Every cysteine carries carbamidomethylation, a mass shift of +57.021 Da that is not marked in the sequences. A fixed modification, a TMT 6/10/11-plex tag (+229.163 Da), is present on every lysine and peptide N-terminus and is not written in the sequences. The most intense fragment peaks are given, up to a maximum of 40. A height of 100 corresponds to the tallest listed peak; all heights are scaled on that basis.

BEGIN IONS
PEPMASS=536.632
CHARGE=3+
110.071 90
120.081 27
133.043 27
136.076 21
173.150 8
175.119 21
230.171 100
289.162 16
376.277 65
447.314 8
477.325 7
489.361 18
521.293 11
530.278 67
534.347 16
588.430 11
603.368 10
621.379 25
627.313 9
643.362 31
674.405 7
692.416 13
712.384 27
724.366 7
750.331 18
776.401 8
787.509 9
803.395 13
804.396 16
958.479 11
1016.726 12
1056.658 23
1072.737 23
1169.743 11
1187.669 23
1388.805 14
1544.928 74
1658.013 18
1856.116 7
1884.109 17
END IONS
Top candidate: NADLCIASGTK
ID confidence: firm, 99%
PTMs: only the fixed ones
Molecular formula: C62[13C]8H120N16[15N]2O22S
Theoretical neutral mass: 1606.8754 Da
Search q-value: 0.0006
Taxon: Homo sapiens
Observed mass: 1606.874 Da
Stretches of unproven order: N1-D3
Ion assignments: {"376.277": "y1 +K", "477.325": "y2 +T", "534.347": "y3 +G", "621.379": "y4 +S", "692.416": "y5 +A", "530.278": "b3 +NAD", "643.362": "b4 +L", "803.395": "b5 +C", "603.368": "y4-H2O", "674.405": "y5-H2O", "133.043": "C(cam) immonium", "230.171": "intact tag"}

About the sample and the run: The sample under study is from Homo sapiens. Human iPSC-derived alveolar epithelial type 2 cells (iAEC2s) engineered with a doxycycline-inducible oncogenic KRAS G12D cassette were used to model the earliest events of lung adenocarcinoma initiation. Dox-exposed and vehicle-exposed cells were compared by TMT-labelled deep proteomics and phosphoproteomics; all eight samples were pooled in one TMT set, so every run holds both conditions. Experimental condition: strain: iPSC line with NKX2-1 GFP and SFTPC tdTomato reporters; material: iPSC-derived alveolar epithelial type 2 cells; genotype: doxycycline-inducible KRAS G12D in AAVS1; extract: whole proteome; tmt mix: doxycycline vs vehicle. Digested with trypsin. For these measurements the instrument was Q Exactive HF-X. The peak lists were processed by MaxQuant, which moves fragments of known charge to their 1+ m/z.